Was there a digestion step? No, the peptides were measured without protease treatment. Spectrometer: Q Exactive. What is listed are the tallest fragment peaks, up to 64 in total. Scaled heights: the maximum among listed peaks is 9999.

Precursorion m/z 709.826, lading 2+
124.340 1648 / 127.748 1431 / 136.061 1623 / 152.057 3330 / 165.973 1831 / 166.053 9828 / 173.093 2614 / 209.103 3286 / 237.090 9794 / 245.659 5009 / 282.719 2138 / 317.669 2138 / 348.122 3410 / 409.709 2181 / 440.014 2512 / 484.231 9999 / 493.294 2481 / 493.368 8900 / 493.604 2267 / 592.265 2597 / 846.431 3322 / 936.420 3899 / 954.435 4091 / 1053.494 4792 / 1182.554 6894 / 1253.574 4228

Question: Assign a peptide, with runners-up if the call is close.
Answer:
1. HAFQPQSGTVEAM[+15.9949], probability 0.99

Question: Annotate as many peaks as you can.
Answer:
mz,ion
166.053,y1
173.093,y2-CH4SO
209.103,b2
237.090,y2
348.122,y3-H2O
484.231,b4
936.420,b9-H2O
954.435,b9
1053.494,b10
1182.554,b11
1253.574,b12

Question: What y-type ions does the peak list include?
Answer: y1 and y2.

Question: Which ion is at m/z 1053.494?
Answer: What appears at m/z 1053.494 is b10, namely the first 10 residues (HAFQPQSGTV), charge 1+.

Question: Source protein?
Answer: U3 small nucleolar RNA-associated protein 4 homolog (UTP4, Q969X6), residues 475 to 487.

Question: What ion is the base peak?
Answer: m/z 484.231 is labelled b4, which refers to the first 4 residues (HAFQ), charge 1+.